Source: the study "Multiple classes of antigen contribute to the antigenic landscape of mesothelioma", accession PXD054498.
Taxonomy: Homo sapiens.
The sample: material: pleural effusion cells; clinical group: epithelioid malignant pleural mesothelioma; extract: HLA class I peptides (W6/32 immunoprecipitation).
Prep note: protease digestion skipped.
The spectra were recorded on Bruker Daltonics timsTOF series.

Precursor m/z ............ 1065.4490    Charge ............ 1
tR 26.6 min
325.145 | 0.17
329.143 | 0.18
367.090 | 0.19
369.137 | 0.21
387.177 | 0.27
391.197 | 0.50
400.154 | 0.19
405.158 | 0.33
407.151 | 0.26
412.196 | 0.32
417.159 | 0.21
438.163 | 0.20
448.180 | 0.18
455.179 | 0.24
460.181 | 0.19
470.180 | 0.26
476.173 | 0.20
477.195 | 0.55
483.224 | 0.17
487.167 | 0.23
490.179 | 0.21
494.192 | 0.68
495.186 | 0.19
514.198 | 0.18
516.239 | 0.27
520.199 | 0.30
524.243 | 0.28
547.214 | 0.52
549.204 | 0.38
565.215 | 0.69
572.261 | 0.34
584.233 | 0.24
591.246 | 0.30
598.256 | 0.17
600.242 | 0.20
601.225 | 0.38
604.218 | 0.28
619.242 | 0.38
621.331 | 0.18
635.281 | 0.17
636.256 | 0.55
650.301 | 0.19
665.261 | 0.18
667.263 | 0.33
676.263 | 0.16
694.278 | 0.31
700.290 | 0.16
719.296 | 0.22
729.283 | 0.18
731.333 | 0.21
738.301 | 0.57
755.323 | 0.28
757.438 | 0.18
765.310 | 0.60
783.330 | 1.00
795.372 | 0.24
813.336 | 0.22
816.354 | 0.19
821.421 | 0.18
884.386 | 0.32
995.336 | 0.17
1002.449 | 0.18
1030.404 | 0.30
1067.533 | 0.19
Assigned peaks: 572.261 (y5), 494.192 (b4), 565.215 (b5 +A), 636.256 (b6 +A), 783.330 (b7 +F), 884.386 (b8 +T), 483.224 (y4-18), 476.173 (b4-18), 547.214 (b5-18), 619.242 (b6-17), 765.310 (b7-18), 755.323 (a7), 391.197 (internal AAFT), 407.151 (internal YQD)
Proposed peptide: SYQDAAFTY (confidence 0.99)
Modified residues: none
Intensity explained: 35%
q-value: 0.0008
Organism: Homo sapiens
Order taken from the database: S1-D4